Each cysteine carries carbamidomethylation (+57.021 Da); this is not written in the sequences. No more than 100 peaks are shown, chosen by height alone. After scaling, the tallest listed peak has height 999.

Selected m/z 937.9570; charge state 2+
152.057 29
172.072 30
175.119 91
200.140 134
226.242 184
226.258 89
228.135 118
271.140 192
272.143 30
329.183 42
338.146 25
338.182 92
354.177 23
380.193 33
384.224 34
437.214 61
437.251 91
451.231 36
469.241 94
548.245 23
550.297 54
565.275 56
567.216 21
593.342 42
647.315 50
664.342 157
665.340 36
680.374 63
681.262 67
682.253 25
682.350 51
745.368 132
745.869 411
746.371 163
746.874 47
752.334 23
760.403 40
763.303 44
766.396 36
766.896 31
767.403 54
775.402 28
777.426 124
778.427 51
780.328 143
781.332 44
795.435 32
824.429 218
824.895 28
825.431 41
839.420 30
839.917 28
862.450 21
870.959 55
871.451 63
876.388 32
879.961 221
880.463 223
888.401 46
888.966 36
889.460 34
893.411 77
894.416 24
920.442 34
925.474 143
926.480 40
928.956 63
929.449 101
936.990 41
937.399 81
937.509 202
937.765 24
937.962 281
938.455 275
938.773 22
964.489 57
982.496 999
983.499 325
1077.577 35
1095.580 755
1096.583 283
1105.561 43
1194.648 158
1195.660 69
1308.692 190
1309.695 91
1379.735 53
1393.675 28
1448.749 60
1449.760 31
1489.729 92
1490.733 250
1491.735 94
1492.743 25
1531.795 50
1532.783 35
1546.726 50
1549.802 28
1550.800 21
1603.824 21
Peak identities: {"175.12": "y1 +R", "338.18": "y2 +Y", "437.25": "y3 +V", "593.34": "y5 +GV", "680.37": "y6 +S", "767.40": "y7 +S", "824.43": "y8 +G", "925.47": "y9 +T", "982.50": "y10 +G", "1095.58": "y11 +I", "1194.65": "y12 +V", "1308.69": "y13 +N", "1379.74": "y14 +A", "1546.73": "y15 +S[Phospho]", "228.14": "b2 +NL", "329.18": "b3 +T", "567.22": "b5 +S[Phospho]A", "681.26": "b6 +N", "780.33": "b7 +V", "893.41": "b8 +I", "964.49": "y10-H2O", "1077.58": "y11-H2O", "1448.75": "y15-H3PO4", "1549.80": "y16-H3PO4", "775.40": "y16-H3PO4++", "469.24": "b5-H3PO4", "682.35": "b7-H3PO4", "763.30": "b7-NH3", "795.44": "b8-H3PO4", "876.39": "b8-NH3", "200.14": "a2", "752.33": "a7", "888.97": "parent-H3PO4++", "928.96": "parent-H2O++", "929.45": "parent-NH3++", "384.22": "internal NVIG", "781.33": "b7 isotope", "825.43": "y8 isotope", "889.46": "parent-H3PO4++ isotope", "894.42": "b8 isotope", "926.48": "y9 isotope", "983.50": "y10 isotope", "1096.58": "y11 isotope", "1195.66": "y12 isotope", "1309.70": "y13 isotope", "1449.76": "y15-H3PO4 isotope", "1550.80": "y16-H3PO4 isotope"}
Potential peptides:
  NLTS[Phospho]ANVIGTGSSGVVYR (prob. 0.99)
Error: +3.2 ppm
Order not shown by the fragments: N1-L2, G14-V15

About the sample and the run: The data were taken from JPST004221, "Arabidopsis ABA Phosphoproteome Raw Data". Sample from Arabidopsis thaliana. Recorded for this sample: strain: Col-0; genotype: wild type; material: root; treatment: abscisic acid (ABA); dose: 50 µM; time: 0 min; extract: phosphopeptide enrichment (HAMMOC). Proteins were cut into peptides with trypsin. Instrument and fragmentation method: Q Exactive, HCD.